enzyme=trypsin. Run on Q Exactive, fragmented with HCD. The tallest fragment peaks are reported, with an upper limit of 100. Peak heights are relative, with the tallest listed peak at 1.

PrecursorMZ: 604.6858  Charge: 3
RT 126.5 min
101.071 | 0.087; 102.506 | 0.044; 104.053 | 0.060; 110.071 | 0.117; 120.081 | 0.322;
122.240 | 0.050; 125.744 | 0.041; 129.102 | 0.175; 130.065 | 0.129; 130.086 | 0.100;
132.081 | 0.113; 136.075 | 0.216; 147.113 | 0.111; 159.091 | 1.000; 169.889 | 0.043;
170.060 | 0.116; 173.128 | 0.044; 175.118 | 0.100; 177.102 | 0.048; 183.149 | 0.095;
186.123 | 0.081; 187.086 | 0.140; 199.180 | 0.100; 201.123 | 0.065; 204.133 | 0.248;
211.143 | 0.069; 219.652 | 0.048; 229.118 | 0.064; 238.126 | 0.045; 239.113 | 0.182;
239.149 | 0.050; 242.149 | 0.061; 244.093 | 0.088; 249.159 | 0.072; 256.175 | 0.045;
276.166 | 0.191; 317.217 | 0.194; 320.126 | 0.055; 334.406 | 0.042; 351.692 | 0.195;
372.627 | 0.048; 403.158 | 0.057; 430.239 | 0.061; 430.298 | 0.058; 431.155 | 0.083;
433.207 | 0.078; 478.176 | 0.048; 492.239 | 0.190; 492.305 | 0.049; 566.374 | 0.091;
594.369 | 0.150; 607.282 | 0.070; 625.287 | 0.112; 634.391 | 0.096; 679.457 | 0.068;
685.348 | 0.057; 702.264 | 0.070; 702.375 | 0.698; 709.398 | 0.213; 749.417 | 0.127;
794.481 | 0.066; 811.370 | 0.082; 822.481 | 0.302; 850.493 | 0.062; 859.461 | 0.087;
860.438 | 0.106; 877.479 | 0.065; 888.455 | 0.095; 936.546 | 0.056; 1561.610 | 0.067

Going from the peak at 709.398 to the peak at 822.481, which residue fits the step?
Spacing 113.083 -> leucine or isoleucine (L/I), residue mass 113.084.

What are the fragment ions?
147.113 y1, 204.133 y2, 317.217 y3, 430.298 y4, 634.391 y6, 749.417 y7, 877.479 y8, 229.118 b2, 709.398 b7, 822.481 b8, 129.102 y1-H2O, 130.086 y1-NH3, 186.123 y2-H2O, 859.461 y8-H2O, 430.239 y8-H2O++, 201.123 a2, 794.481 a8, 242.149 GAL internal, 320.126 DGF internal, 433.207 DGFI internal, 101.071 imm. Q, 120.081 imm. F

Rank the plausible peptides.
IDVRPGALIQDGFIIGK (prob. 99%)

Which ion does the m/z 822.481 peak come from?
That's b8 at m/z 822.481, in other words the first 8 residues (IDVRPGAL), charge 1+.

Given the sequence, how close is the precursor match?
The error is +2.8 ppm, given a calculated m/z of 604.6841.

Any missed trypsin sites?
It has none.

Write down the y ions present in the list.
y1, y2, y3, y4, y6, y7 and y8.